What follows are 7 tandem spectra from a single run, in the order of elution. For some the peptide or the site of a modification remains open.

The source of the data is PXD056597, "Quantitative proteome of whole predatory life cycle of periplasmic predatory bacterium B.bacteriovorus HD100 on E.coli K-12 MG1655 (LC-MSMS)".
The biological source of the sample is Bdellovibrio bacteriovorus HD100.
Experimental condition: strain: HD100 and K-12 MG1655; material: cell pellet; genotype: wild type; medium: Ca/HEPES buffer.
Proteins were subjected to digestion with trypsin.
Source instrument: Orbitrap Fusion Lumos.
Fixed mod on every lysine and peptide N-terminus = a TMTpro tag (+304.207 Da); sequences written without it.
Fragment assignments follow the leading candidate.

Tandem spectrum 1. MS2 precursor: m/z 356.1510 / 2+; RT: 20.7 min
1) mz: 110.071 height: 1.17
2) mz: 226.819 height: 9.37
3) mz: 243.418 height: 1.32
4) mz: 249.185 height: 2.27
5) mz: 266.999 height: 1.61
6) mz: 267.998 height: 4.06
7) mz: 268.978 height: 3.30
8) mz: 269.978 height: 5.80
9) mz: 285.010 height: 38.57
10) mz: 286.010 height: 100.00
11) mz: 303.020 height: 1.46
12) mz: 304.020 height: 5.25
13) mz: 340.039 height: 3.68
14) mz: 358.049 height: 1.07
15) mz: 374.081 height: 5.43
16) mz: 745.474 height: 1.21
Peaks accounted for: no assignments
Peptide call: no peptide assigned
Measured neutral mass: 710.287 Da

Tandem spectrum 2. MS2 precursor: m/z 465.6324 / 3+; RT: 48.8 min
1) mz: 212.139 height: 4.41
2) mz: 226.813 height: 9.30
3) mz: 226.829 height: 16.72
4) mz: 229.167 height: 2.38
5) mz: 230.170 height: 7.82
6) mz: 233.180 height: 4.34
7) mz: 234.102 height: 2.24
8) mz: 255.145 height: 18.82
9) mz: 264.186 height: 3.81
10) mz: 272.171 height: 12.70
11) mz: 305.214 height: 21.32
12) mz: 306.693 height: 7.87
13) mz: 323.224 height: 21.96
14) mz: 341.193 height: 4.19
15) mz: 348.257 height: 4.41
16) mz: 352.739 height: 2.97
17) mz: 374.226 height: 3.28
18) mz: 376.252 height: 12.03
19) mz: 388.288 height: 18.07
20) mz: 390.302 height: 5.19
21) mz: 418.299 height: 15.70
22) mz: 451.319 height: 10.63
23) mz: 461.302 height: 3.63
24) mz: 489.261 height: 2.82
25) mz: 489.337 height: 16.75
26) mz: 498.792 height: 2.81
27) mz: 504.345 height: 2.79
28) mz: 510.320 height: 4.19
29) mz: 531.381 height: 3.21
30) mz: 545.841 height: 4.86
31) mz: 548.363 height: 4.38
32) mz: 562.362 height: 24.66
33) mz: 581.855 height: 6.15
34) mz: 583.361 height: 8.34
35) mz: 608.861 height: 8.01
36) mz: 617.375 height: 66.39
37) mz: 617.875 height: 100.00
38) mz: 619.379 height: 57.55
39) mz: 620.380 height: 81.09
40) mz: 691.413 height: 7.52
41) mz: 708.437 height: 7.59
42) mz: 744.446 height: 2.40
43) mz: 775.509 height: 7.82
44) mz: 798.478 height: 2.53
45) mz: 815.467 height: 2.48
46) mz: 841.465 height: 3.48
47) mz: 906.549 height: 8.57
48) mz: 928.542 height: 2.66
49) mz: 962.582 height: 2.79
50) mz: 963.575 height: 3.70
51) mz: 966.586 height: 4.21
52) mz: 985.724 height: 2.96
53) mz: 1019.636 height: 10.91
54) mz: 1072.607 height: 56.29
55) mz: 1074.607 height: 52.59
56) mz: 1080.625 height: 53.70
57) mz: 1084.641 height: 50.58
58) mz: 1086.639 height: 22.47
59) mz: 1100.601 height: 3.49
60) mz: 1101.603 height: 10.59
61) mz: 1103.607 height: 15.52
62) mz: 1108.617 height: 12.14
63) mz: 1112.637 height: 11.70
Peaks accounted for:
ion	m/z
y2	272.171
y3++	352.739
y4	775.509
y5	906.549
y6	1019.636
y6++	510.320
b1	376.252
b2	489.337
b3	620.380
b4	691.413
b5++	562.362
y2-NH3	255.145
a1	348.257
intact tag	305.214
Peptide call: ALMAKPR, probability 75%
Measured neutral mass: 1393.875 Da

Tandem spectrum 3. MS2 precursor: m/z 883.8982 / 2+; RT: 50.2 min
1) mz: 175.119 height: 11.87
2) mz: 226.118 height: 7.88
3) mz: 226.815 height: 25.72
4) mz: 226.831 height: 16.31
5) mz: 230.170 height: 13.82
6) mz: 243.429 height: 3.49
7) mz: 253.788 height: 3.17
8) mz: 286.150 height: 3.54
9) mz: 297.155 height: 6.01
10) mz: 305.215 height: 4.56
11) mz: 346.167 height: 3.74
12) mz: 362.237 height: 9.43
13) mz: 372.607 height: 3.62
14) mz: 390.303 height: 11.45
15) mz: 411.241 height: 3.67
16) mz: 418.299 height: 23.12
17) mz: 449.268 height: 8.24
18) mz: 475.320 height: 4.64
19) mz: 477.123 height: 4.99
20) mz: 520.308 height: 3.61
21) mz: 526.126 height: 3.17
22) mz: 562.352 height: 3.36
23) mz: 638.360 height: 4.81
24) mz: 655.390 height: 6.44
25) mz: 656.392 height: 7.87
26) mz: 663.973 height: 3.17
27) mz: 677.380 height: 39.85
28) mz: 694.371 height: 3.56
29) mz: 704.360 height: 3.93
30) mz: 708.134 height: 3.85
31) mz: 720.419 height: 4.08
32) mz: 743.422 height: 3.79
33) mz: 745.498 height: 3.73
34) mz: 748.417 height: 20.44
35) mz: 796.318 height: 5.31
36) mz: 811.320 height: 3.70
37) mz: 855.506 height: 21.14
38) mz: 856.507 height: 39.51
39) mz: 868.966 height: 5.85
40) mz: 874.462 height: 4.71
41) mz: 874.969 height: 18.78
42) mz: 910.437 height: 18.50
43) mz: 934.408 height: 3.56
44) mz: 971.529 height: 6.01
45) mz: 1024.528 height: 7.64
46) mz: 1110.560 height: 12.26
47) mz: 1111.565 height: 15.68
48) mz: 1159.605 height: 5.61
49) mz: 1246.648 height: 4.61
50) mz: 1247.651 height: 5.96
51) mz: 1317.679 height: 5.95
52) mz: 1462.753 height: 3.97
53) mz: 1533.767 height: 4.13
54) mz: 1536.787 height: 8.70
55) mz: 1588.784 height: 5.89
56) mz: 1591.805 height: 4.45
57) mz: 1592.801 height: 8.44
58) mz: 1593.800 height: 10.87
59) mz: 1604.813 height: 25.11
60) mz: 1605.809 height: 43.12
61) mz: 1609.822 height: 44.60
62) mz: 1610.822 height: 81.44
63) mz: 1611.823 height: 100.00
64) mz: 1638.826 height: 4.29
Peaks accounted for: no assignments
Peptide call: unassigned
Measured neutral mass: 1765.782 Da
Some peaks fit a peptide that may have been co-isolated: GSASSTDLSPQAIAR, 2+, precursor 882.97. Ions: y1 175.119, b2 449.268, b3 520.308, y6 655.390, b5 694.371, y8 855.506, b9 1110.560

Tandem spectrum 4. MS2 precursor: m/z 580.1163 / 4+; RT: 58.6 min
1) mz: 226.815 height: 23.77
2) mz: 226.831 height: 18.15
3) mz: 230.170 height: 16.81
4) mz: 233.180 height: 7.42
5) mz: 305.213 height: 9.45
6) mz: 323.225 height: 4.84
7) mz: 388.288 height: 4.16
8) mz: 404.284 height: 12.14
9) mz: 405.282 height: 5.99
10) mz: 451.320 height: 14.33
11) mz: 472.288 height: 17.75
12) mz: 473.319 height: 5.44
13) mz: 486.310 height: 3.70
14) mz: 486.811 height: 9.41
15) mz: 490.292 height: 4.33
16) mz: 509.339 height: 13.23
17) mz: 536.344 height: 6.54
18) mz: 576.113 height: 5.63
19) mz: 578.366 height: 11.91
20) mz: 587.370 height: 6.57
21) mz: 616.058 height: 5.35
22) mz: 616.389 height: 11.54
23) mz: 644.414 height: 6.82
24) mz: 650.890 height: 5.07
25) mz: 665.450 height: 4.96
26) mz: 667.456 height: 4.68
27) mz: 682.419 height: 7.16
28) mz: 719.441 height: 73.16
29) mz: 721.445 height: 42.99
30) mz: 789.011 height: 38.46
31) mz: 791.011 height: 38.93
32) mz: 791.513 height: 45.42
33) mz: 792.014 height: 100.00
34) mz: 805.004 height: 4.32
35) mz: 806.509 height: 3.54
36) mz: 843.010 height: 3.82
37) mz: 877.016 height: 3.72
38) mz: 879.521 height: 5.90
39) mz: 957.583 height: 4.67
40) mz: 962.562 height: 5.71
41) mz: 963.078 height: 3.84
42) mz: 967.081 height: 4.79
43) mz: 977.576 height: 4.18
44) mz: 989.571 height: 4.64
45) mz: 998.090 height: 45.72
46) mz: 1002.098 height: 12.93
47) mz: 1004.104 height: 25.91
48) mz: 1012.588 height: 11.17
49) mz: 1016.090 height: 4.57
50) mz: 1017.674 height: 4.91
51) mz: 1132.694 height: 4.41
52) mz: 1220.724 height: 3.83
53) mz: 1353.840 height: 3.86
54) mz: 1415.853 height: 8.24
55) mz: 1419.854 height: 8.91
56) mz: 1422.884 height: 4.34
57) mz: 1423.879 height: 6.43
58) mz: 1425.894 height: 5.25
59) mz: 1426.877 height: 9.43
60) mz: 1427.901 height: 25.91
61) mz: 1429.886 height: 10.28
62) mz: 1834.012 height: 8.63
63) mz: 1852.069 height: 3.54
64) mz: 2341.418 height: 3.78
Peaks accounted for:
ion	m/z
y4	472.288
y6	1017.674
y6++	509.339
y7	1132.694
y11++	957.583
b1	404.284
b6++	650.890
b7+++	578.366
b8+++	616.058
intact tag	305.213
b8+++ 13C	616.389
Peptide call: VYVKSDKIPTVR, probability 50%
Measured neutral mass: 2316.436 Da

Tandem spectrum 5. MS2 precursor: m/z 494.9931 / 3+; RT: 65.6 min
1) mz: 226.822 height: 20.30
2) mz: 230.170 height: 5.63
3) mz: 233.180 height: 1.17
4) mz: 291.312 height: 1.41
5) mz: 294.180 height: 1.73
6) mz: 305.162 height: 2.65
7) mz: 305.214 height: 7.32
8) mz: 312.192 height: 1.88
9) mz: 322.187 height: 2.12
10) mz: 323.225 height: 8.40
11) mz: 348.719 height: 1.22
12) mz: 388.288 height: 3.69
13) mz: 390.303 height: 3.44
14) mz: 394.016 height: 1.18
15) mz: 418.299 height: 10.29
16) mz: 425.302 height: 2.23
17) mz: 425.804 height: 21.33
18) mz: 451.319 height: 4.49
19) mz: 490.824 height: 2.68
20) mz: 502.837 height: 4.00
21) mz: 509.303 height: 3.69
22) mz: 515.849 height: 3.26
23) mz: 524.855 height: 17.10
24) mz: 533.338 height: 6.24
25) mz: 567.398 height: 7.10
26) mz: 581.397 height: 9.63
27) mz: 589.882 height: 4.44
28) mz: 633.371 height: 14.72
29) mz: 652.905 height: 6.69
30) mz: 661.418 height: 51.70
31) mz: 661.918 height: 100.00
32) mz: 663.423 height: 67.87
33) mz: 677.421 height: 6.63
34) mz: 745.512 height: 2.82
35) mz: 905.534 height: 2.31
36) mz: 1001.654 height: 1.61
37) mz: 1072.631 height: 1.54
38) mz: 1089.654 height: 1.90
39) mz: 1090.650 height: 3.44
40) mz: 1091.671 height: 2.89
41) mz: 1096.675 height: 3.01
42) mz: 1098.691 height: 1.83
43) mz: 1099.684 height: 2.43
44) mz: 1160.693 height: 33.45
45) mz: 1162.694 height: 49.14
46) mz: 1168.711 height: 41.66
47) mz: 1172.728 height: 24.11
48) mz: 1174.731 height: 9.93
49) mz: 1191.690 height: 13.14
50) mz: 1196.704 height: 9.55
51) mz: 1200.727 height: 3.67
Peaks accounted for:
ion	m/z
y2	322.187
y5	633.371
y6++	533.338
b1	418.299
b2++	425.804
b4++	524.855
b5++	581.397
y2-NH3	305.162
b4-H2O++	515.849
a1	390.303
intact tag	305.214
Peptide call: LKPTLFR, probability 50%
Measured neutral mass: 1481.957 Da

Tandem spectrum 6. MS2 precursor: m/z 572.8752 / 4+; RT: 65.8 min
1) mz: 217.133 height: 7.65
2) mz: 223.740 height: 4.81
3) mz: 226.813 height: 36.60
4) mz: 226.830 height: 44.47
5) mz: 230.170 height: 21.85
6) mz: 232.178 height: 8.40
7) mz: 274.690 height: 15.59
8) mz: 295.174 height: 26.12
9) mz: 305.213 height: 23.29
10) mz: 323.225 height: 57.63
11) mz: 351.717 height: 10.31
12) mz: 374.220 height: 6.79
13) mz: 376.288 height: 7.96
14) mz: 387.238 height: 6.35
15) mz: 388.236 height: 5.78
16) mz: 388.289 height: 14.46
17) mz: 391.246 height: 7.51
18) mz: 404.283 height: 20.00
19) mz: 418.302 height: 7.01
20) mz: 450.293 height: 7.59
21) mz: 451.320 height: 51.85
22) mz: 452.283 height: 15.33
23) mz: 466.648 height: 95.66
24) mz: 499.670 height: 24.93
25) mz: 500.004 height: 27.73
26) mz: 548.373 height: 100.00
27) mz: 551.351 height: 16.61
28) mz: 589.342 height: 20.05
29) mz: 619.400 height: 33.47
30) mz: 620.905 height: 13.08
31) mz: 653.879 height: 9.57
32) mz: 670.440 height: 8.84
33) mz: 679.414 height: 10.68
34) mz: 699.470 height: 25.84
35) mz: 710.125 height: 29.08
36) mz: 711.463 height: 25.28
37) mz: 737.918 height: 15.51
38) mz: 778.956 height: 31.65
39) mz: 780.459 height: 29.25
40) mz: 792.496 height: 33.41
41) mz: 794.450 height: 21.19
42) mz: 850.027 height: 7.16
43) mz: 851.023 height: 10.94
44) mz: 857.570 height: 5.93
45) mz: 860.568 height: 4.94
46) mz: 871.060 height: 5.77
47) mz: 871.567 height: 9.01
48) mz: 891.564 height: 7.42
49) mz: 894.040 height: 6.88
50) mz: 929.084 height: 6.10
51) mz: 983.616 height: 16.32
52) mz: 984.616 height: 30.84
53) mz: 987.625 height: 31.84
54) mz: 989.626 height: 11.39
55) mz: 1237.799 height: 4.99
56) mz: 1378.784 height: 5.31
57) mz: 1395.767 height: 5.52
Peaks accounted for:
ion	m/z
y1	451.320
y2	548.373
y2++	274.690
y4	792.496
y5	891.564
b4++	699.470
b4+++	466.648
b5+++	499.670
b7++	871.060
y4-NH3++	388.236
intact tag	305.213
b5+++ 13C	500.004
b7++ 13C	871.567
Peptide call: KKIDVPFPK, probability 40%
Measured neutral mass: 2287.472 Da

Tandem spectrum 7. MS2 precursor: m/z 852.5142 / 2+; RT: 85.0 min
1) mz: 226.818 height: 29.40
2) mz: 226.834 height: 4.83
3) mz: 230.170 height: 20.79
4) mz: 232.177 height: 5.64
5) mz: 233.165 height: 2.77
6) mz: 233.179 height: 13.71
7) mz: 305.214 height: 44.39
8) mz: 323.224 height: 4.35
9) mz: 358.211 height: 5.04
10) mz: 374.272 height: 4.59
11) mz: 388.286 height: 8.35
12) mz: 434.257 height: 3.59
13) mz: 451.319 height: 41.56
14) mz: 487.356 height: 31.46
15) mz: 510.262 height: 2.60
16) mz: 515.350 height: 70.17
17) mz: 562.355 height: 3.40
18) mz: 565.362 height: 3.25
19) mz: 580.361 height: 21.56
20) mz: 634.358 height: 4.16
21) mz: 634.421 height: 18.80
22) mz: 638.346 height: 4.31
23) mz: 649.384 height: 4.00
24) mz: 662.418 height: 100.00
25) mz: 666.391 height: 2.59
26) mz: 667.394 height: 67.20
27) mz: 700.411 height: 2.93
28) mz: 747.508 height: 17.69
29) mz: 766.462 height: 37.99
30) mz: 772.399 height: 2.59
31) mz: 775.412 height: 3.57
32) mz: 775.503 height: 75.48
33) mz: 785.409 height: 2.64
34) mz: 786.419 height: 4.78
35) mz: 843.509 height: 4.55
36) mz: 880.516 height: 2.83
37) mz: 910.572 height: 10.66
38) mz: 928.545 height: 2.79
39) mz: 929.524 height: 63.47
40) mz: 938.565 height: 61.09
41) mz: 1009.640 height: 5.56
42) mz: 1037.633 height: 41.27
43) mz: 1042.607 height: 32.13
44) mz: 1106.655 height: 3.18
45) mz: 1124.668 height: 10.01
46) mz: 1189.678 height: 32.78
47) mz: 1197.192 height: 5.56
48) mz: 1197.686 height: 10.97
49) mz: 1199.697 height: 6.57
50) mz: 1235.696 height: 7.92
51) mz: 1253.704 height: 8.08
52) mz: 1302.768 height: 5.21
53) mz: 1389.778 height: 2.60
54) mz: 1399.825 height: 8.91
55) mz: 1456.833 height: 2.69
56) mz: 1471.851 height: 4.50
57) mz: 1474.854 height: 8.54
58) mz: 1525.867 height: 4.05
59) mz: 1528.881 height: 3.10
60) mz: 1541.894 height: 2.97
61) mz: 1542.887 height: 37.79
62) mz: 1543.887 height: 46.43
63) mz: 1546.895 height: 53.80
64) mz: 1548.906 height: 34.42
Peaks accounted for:
ion	m/z
y1	451.319
y2	580.361
y3	667.394
y4	766.462
y5	929.524
y6	1042.607
y7	1189.678
y8	1302.768
b2	515.350
b3	662.418
b4	775.503
b5	938.565
b6	1037.633
b7	1124.668
b8	1253.704
y2-H2O	562.355
y3-H2O	649.384
b7-H2O	1106.655
b8-H2O	1235.696
a1	374.272
a2	487.356
a3	634.421
a4	747.508
a5	910.572
a6	1009.640
precursor-H2O++	843.509
intact tag	305.214
Peptide call: PIFIYVSEK, probability 90%
Precursor mass error: -1.0 ppm
Measured neutral mass: 1703.014 Da